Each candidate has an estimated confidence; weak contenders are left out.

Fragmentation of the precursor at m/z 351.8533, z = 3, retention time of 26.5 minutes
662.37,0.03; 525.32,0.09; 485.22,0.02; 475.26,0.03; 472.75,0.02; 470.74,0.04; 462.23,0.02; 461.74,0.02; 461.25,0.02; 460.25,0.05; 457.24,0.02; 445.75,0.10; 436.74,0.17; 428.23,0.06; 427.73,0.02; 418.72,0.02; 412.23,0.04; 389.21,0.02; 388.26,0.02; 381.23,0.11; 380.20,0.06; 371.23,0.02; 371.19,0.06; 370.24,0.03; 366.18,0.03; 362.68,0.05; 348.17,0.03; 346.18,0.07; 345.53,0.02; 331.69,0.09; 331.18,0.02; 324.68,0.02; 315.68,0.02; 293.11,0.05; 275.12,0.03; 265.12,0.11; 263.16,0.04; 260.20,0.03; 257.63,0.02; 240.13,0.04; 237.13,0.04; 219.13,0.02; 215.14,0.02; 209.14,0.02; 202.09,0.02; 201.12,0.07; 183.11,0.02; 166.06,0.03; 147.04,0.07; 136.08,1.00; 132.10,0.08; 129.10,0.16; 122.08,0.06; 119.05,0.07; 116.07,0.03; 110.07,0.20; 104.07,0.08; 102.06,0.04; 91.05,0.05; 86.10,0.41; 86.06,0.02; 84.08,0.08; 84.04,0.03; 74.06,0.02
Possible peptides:
#1 YEVHHQKL - 99%
Mods: none; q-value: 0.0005; Source protein: Amyloid-beta precursor protein (APP, P05067); Protein positions: 681-688
Peak annotations:
- 84.04: imm(E-H2O)
- 84.08: imm(K-NH3)
- 86.10: imm(L/I)
- 102.06: imm(E)
- 110.07: imm(H)
- 132.10: y1+
- 136.08: imm(Y)
- 209.14: internal VH-CO
- 237.13: internal VH
- 260.20: y2+
- 263.16: y4++
- 265.12: a2+
- 293.11: b2+
- 331.69: y5++
- 346.18: precursor-NH3+++
- 348.17: internal EVH-H2O
- 366.18: internal EVH
- 370.24: y3-H2O+
- 371.23: y3-NH3+
- 381.23: y6++
- 388.26: y3+
- 436.74: y7-H2O++
- 445.75: y7++
- 525.32: y4+
- 662.37: y5+

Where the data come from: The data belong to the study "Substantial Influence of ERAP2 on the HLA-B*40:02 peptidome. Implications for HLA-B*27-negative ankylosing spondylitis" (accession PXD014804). The biological source of the sample is Homo sapiens. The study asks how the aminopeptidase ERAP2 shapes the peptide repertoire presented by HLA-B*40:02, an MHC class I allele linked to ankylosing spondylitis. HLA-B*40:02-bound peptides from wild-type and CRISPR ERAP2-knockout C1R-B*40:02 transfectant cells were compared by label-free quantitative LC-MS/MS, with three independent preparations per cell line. Recorded for this sample: strain: HMy2.C1R transfected with HLA-B*40:02; material: B lymphoblastoid cells; extract: HLA class I-bound peptides (W6/32 immunoaffinity, acid elution). A protease was not used on the sample before the peptides were measured. For these measurements the instrument was Q Exactive and fragmentation was done by HCD.